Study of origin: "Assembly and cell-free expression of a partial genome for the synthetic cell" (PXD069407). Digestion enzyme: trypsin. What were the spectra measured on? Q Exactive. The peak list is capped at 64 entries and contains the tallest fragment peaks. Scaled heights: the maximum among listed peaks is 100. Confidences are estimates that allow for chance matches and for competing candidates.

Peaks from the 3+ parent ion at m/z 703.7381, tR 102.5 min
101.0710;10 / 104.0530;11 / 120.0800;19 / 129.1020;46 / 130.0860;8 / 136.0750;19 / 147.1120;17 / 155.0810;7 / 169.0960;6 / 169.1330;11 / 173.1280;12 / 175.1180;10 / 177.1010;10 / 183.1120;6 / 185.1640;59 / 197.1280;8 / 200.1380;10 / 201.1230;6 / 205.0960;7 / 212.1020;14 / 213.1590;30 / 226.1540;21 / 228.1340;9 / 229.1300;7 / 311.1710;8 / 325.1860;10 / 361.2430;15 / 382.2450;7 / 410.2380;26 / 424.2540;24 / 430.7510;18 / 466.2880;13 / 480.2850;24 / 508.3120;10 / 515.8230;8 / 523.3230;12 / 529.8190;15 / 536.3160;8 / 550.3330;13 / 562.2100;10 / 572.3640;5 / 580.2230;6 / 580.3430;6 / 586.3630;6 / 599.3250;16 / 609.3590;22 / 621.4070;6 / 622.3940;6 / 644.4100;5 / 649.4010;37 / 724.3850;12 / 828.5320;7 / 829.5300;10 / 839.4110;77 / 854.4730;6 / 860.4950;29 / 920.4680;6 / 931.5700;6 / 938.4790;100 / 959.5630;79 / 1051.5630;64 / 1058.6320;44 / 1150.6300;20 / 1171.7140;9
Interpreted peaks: {"147.1120": "y1", "361.2430": "y3", "508.3120": "y4", "609.3590": "y5", "724.3850": "y6", "839.4110": "y7", "938.4790": "y8", "1051.5630": "y9", "1150.6300": "y10", "226.1540": "b2", "550.3330": "b5", "649.4010": "b6", "860.4950": "b9", "430.7510": "b9++", "959.5630": "b10", "480.2850": "b10++", "1058.6320": "b11", "529.8190": "b11++", "1171.7140": "b12", "586.3630": "b12++", "129.1020": "y1-H2O", "130.0860": "y1-NH3", "920.4680": "y8-H2O", "621.4070": "a6", "931.5700": "a10", "155.0810": "internal PG", "169.1330": "internal PV-CO", "185.1640": "internal VL-CO", "197.1280": "internal PV", "200.1380": "internal VQ-CO", "212.1020": "internal PGG", "213.1590": "internal VL", "228.1340": "internal VQ", "311.1710": "internal VPGG", "325.1860": "internal PVQ", "410.2380": "internal PGGVV", "424.2540": "internal PVQV", "523.3230": "internal PGGVVL", "101.0710": "Imm-Q", "120.0800": "Imm-F"}
Peptide: PKPVQVPGGVVLVDDTFTIK
ID confidence: 99%
PTMs: none
Error: +2.1 ppm
Share of listed intensity explained: 82%
Backbone bonds with an ion: 13 of 19
Protein match: DNA polymerase (2, P03680)
Location: 556-575